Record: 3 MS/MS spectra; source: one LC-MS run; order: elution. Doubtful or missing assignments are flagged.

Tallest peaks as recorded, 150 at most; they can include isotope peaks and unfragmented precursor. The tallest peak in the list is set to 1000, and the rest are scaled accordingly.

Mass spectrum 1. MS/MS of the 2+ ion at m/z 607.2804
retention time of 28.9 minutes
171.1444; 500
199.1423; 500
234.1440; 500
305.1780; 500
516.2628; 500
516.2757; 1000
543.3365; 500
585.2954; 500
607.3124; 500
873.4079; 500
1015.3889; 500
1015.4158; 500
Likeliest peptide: VVSGSTS[Phospho]PNASK 80%; alternatively VVSGS[Phospho]TSPNASK 5%
These differ only in where the modification sits.
What each peak is for the leading candidate:
ion	m/z
b2	199.1423
y2	234.1440
y3	305.1780
y5	516.2757
y6-H3PO4	585.2954
y10	1015.4158

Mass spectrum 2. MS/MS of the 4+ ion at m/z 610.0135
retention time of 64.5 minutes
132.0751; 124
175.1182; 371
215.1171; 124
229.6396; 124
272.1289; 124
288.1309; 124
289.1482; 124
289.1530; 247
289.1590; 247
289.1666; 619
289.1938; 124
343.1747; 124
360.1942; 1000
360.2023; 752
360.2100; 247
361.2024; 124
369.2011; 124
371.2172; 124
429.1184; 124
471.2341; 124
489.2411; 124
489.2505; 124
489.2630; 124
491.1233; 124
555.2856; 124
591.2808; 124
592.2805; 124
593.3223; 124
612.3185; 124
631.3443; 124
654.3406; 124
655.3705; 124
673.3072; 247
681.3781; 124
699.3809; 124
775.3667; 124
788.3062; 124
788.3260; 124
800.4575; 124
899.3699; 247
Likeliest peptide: WTKPSVTNIS[Phospho]LDEDS[Phospho]DEAGGR 50%; alternatively WTKPSVT[Phospho]NISLDEDS[Phospho]DEAGGR 15%; alternatively WTKPS[Phospho]VTNISLDEDS[Phospho]DEAGGR 10%
These differ only in where the modification sits.
What each peak is for the leading candidate:
ion	m/z
y1	175.1182
y2-NH3	215.1171
b2	288.1309
y3	289.1590
y4-NH3	343.1747
y4	360.2023
y4 iso1	361.2024
y5-H2O	471.2341
y5	489.2411
b6-H2O	681.3781
b6	699.3809
y8-H3PO4	788.3260

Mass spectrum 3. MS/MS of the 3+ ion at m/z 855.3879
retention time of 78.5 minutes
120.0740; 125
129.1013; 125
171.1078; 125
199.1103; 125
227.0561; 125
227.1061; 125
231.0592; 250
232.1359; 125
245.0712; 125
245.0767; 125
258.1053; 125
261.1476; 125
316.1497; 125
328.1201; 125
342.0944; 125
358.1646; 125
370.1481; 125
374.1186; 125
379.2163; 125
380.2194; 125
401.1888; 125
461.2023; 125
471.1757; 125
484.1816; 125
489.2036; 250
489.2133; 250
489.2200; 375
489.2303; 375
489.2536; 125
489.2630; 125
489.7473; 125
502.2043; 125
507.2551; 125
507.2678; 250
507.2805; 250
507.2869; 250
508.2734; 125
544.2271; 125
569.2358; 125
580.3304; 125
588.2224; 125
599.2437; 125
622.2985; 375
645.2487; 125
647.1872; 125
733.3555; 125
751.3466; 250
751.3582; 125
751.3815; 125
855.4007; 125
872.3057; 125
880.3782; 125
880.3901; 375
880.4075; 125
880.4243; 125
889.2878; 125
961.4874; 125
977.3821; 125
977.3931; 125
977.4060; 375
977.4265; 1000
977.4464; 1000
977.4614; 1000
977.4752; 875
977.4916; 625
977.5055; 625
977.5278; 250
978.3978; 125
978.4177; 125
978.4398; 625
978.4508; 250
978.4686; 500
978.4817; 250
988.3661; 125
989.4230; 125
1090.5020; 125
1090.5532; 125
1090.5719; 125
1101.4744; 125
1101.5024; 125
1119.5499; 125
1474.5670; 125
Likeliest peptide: VADDEDDDLLEDELPEEDQFGR 90%
Elemental formula: C106H158N26O48
What each peak is:
ion	m/z
y2	232.1359
int. EDE	374.1186
y3	379.2163
int. PEED	471.1757
y8++	489.2200
y4-H2O	489.2536
y4	507.2678
y4 iso1	508.2734
y5	622.2985
b6	645.2487
y6	751.3466
y7	880.3782
y8	977.4265
b9	988.3661
y9	1090.5020
b10	1101.4744
b13	1474.5670

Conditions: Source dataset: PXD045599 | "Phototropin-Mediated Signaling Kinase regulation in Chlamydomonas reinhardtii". The origin of the sample is Chlamydomonas reinhardtii. Proteolysis was carried out with trypsin. What were the spectra measured on? TripleTOF 5600.